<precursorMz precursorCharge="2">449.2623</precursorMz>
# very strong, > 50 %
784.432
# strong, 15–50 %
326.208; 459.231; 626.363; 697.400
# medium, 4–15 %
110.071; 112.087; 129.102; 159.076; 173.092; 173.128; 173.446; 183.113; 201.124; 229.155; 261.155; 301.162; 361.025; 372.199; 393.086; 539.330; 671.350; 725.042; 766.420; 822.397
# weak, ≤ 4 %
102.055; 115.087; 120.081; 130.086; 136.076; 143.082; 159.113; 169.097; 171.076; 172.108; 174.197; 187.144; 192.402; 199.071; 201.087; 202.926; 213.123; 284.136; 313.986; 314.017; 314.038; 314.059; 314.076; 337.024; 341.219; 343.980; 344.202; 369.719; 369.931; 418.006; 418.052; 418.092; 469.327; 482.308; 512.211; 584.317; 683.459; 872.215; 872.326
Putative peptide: ISASGRPPL
Match confidence: 99%
Modifications: none
Elemental formula: C39H68N12O12
Precursor error: +2.3 ppm
Matched intensity: 65%
Bonds covered: 8 of 8
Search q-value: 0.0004
Explained peaks:
229.155 → y2
326.208 → y3
482.308 → y4
539.330 → y5
626.363 → y6
697.400 → y7
784.432 → y8
201.124 → b2
766.420 → b8
183.113 → b2-H2O
173.128 → a2
159.076 → int(SA)
301.162 → int(SGR)
372.199 → int(ASGR)
112.087 → immonium R-NH3

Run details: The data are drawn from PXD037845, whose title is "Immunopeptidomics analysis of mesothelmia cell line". The specimen is from Homo sapiens. The peptides were analyzed without enzymatic digestion. MS/MS acquired on Orbitrap Fusion.